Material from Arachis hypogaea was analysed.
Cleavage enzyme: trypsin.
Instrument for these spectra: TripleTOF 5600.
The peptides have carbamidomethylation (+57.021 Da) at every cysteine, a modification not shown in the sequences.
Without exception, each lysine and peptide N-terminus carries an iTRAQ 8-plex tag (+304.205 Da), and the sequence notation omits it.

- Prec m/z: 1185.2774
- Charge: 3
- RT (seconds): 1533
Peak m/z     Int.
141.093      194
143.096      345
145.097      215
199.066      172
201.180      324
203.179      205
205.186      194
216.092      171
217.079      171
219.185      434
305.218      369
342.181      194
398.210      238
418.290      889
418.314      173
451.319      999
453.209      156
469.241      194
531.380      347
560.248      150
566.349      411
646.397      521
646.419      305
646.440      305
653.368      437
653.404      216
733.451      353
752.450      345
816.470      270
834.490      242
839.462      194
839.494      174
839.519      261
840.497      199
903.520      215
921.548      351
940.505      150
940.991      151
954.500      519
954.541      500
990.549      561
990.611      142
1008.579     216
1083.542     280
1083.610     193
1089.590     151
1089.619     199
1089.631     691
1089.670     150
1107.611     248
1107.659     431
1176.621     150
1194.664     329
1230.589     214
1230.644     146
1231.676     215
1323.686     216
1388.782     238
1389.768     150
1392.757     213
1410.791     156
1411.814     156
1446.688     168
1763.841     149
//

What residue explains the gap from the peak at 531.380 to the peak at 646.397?
gap=115.017; residue=aspartate (D); residue mass=115.027

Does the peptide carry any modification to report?
Modifications to report: none.

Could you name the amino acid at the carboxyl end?
Lysine, written K.

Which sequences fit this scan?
{"ILDSTSSVSESQQNVQTSEFENSVSDK": "99%"}

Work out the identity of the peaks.
b(1) 418.290; y(1) 451.319; b(2) 531.380; y(2) 566.349; b(3) 646.397; y(3) 653.368; b(4) 733.451; y(4) 752.450; b(5)-18 816.470; b(5) 834.490; y(5) 839.462; b(6)-18 903.520; b(7)-18 990.549; b(8)-18 1089.619; b(8) 1107.611; b(9)-18 1176.621; b(9) 1194.664; b(10) 1323.686; b(14)-17 1763.841

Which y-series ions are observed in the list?
y1, y2, y3, y4 and y5.

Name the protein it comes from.
Tetratricopeptide SHNi-TPR domain-containing protein (Ahy_B05g079494, A0A444Z9Z3), residues 406 to 432; it is shared, with other genes numbering 1.